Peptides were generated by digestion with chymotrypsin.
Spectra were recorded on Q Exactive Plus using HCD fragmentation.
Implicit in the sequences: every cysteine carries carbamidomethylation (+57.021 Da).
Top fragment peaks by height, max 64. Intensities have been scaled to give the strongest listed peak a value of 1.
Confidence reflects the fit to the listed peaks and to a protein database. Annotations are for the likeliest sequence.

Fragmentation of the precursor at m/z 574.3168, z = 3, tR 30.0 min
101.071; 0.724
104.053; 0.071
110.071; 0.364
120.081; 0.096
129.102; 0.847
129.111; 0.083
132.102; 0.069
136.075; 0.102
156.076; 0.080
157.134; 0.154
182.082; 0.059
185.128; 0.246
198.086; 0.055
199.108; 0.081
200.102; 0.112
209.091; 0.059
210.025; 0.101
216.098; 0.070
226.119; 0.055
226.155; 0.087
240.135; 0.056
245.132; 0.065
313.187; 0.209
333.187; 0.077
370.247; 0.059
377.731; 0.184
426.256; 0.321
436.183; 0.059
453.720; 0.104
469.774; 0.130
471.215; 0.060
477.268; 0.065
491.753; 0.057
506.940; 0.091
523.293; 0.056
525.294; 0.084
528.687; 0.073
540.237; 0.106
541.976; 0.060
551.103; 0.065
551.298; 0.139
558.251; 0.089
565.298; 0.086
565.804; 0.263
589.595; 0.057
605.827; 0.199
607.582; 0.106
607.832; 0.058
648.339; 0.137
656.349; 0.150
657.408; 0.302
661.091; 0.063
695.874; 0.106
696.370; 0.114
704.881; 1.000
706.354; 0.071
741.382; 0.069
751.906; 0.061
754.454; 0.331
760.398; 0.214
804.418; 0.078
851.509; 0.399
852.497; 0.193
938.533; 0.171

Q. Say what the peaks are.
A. 101.071: Imm-Q, 132.102: y1, 157.134: a2, 185.128: b2, 198.086: SQ-H2O internal, 199.108: PT internal, 200.102: AQ internal, 216.098: SQ internal, 226.119: QP internal, 313.187: b3, 377.731: y7²⁺, 426.256: y8²⁺, 469.774: y9²⁺, 471.215: PTGSQ internal, 525.294: y10-NH3²⁺, 558.251: PTGSQS internal, 605.827: y12²⁺, 656.349: y13²⁺, 657.408: y6, 695.874: y14-H2O²⁺, 696.370: y14-NH3²⁺, 704.881: y14²⁺, 754.454: y7, 760.398: y15-NH3²⁺, 804.418: y16²⁺, 851.509: y8, 938.533: y9

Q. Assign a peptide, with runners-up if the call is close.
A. LAQPTGSQSPPPGSKRL - near certain